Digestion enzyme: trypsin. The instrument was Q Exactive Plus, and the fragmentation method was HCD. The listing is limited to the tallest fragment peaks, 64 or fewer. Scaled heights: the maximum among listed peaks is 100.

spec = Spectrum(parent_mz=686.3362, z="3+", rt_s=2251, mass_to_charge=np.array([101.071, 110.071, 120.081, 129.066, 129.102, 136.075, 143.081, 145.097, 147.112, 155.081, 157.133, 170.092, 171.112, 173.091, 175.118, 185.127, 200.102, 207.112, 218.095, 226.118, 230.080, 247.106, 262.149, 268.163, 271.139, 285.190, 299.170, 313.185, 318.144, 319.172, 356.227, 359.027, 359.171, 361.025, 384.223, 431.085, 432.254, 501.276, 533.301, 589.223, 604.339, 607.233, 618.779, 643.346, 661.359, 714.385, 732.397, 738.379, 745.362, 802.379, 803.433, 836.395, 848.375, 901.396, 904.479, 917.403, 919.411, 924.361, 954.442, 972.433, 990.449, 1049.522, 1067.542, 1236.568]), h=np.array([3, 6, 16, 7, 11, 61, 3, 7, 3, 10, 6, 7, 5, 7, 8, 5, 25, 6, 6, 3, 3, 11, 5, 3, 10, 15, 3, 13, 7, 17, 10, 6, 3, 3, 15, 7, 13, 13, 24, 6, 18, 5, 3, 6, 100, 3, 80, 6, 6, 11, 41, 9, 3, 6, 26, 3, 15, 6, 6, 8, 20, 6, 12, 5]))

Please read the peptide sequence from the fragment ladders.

Precursor (3+) at m/z 686.3362: neutral mass 2055.987 Da.

y series read C-terminus first; origin at water plus a proton (19.018):
y1 175.118: +156.100 = R
y2 262.149: +87.031 = S
y3 319.172: +57.023 = G
y4 432.254: +113.082 = L/I
y5 533.301: +101.047 = T
y6 604.339: +71.038 = A
y7 661.359: +57.020 = G
y8 732.397: +71.038 = A
y9 803.433: +71.036 = A
y10 904.479: +101.046 = T
y11 1067.542: +163.063 = Y
Final y -> MH+: 989.45 = an unread stretch

Beginning at a proton (1.007), read the b ions from the N-terminus:
b 129.066: +128.059 = maybe Q, or A + G; order not shown
b 200.102: +71.036 = A
b 313.185: +113.083 = L/I
b 384.223: +71.038 = A
b 848.375: +464.152 = an unread stretch
b 919.411: +71.036 = A
b 990.449: +71.038 = A

These steps get as far as <128.059>ALA<464.152>AAYTAAGATLGSR, leaving the gaps open. L stands for leucine or isoleucine, which have the same mass.

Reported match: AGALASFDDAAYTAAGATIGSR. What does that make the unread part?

- AG: calculated 128.059, observed 128.059
- SFDD: calculated 464.154, observed 464.152
Its calculated mass is 2055.986 Da, and the precursor gives 2055.987.

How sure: 99%
Fragment annotation: 101.071 -> a2+; 120.081 -> immonium F; 129.066 -> b2+; 136.075 -> immonium Y; 143.081 -> AA internal; 145.097 -> TA-CO internal; 155.081 -> TA-H2O internal; 157.133 -> AL-CO internal; 171.112 -> IG internal; 173.091 -> TA internal; 175.118 -> y1+; 185.127 -> AL internal; 200.102 -> b3+; 262.149 -> y2+; 271.139 -> AAGA internal; 285.190 -> a4+; 313.185 -> b4+; 319.172 -> y3+; 356.227 -> a5+; 384.223 -> b5+; 432.254 -> y4+; 533.301 -> y5+; 604.339 -> y6+; 643.346 -> y7-H2O+; 661.359 -> y7+; 714.385 -> y8-H2O+; 732.397 -> y8+; 803.433 -> y9+; 848.375 -> b9+; 901.396 -> b10-H2O+; 904.479 -> y10+; 919.411 -> b10+; 972.433 -> b11-H2O+; 990.449 -> b11+; 1067.542 -> y11+